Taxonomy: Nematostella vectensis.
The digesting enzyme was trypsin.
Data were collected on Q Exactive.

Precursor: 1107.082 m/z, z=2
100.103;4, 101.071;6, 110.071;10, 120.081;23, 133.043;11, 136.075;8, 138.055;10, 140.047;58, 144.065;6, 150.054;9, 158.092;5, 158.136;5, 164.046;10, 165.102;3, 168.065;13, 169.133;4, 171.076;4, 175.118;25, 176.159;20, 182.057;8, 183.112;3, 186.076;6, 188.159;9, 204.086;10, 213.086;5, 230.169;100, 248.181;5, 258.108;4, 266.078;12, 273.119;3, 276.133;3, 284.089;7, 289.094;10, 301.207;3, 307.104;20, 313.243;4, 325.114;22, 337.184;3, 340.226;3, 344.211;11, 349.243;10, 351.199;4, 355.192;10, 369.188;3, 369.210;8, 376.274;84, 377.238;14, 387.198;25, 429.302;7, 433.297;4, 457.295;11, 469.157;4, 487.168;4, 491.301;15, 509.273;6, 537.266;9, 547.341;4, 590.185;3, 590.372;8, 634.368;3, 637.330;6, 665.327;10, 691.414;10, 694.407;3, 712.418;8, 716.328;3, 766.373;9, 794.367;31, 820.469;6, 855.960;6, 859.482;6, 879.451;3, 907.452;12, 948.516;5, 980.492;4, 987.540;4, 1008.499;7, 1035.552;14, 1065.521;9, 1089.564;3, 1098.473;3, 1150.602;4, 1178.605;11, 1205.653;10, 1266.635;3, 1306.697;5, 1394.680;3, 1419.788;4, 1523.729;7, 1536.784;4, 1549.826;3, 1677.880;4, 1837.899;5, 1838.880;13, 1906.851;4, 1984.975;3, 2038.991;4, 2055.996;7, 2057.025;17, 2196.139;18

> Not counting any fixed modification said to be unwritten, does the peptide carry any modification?
Yes, this peptide has a TMT 6/10/11-plex tag on the N-terminus, carbamidomethylation on C2 and a TMT 6/10/11-plex tag on K15.

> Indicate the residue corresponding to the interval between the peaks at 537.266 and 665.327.
Taking the difference yields 128.061, in agreement with glutamine (Q), residue mass 128.059.

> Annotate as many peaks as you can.
m/z 376.274: y1
m/z 491.301: y2
m/z 590.372: y3
m/z 691.414: y4
m/z 948.516: y6
m/z 1035.552: y7
m/z 1205.653: y9
m/z 1306.697: y10
m/z 1419.788: y11
m/z 377.238: b1
m/z 537.266: b2
m/z 665.327: b3
m/z 794.367: b4
m/z 907.452: b5
m/z 1008.499: b6
m/z 1065.521: b7
m/z 1178.605: b8
m/z 349.243: a1
m/z 509.273: a2
m/z 637.330: a3
m/z 766.373: a4
m/z 1150.602: a8
m/z 101.071: Imm-Q
m/z 120.081: Imm-F
m/z 133.043: Imm-C(cam)
m/z 230.169: tag ion

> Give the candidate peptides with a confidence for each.
(+229.16)-FC(+57.02)QELTGISQETVDK(+229.16) (prob. 99%)

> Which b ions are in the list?
b1, b2, b3, b4, b5, b6, b7 and b8.

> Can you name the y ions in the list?
y1, y2, y3, y4, y6, y7, y9, y10 and y11.

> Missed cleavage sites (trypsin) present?
Count: 0.

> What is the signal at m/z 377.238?
The annotation at m/z 377.238 is b1, which stands for the first residue (F), charge 1+.